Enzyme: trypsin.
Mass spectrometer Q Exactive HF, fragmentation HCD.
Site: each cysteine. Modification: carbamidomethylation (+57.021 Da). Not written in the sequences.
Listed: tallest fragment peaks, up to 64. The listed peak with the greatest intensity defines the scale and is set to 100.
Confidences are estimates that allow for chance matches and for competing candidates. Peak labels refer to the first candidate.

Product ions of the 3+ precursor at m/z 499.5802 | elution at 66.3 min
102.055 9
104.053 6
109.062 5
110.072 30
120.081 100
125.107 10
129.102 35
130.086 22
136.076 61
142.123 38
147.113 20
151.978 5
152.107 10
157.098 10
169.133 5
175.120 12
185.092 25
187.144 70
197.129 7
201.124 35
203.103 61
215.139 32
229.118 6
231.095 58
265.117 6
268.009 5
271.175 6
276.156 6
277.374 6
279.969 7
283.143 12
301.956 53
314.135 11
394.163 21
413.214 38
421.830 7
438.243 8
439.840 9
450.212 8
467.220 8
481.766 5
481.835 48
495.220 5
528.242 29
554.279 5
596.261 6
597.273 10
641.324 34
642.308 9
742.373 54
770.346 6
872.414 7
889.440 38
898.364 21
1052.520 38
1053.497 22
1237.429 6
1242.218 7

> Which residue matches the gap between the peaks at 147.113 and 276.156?
The separation is 129.043, consistent with glutamate (E) at residue mass 129.043.

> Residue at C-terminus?
The residue is lysine (K).

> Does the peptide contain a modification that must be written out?
No, there is none to report.

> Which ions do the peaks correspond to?
m/z 147.113: y1 +K
m/z 276.156: y2 +E
m/z 413.214: y3 +H
m/z 528.242: y4 +D
m/z 641.324: y5 +L
m/z 742.373: y6 +T
m/z 889.440: y7 +F
m/z 215.139: b2 +LT
m/z 129.102: y1-18
m/z 130.086: y1-17
m/z 872.414: y7-17
m/z 197.129: b2-18
m/z 187.144: a2
m/z 185.092: int(TT-18)
m/z 201.124: int(LD-28)
m/z 203.103: int(TT)
m/z 229.118: int(LD)
m/z 231.095: int(TE)
m/z 394.163: int(TEY)
m/z 495.220: int(LDHE)
m/z 102.055: imm. E
m/z 110.072: imm. H
m/z 120.081: imm. F
m/z 136.076: imm. Y

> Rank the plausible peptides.
LTTEYFTLDHEK
P(correct): 99%
Next best: none close

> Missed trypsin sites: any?
No, none.